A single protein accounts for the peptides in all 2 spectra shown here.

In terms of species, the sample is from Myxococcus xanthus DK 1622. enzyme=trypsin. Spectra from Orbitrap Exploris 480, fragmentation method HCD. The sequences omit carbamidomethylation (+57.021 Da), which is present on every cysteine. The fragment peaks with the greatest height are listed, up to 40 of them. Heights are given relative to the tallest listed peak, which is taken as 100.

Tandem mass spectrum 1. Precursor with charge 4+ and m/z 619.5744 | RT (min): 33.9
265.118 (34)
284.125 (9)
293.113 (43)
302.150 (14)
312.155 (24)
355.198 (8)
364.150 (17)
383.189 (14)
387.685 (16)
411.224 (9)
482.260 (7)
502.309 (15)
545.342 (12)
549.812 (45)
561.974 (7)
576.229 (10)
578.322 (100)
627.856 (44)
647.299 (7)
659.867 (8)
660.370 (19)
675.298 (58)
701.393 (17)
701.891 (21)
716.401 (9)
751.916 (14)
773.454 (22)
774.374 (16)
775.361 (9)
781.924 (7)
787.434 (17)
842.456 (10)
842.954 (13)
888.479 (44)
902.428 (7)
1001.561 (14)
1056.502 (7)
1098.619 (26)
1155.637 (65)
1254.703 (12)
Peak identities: 545.342 y4, 660.370 y5, 773.454 y6, 888.479 y7, 1001.561 y8, 1098.619 y9, 549.812 y9^2, 1155.637 y10, 578.322 y10^2, 1254.703 y11, 627.856 y11^2, 701.393 y12^2, 751.916 y13^2, 787.434 y14^2, 293.113 b2, 364.150 b3, 576.229 b5, 675.298 b6, 774.374 b7, 902.428 b8, 842.456 y15-H2O^2, 842.954 y15-NH3^2, 1056.502 b10-H2O, 265.118 a2, 647.299 a6, 284.125 APD internal, 312.155 PDV internal, 383.189 APDV internal, 411.224 PDVV internal, 701.891 y12^2 13C
Candidate sequences:
#1 YEAPDVVQATFVGPIDLDEIKR (prob. 0.99)

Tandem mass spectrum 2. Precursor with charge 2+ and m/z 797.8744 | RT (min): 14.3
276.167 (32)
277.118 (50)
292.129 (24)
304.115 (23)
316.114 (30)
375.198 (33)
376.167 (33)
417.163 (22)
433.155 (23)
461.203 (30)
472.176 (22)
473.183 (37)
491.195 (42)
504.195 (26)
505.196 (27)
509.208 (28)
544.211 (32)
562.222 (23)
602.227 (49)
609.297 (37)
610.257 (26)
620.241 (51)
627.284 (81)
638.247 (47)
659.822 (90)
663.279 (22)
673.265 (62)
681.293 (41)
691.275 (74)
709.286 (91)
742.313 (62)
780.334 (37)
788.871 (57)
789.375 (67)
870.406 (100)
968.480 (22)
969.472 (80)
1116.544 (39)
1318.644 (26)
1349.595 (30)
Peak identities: 375.198 y3, 627.284 y5, 742.313 y6, 870.406 y7, 969.472 y8, 1116.544 y9, 609.297 y10^2, 1318.644 y11, 659.822 y11^2, 277.118 b2, 968.480 b8, 1349.595 b11, 610.257 y5-NH3, 461.203 b4-H2O, 788.871 precursor-H2O^2, 316.114 DEA internal, 789.375 precursor-H2O^2 13C
Candidate sequences:
#1 FETTFVKDHDEAR (prob. 0.99)

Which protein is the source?
STAS/SEC14 domain-containing protein (MXAN_7297, Q1CW13).

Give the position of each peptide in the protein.
YEAPDVVQATFVGPIDLDEIKR (28-49), FETTFVKDHDEAR (123-135).

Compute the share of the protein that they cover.
35/150 residues (23%).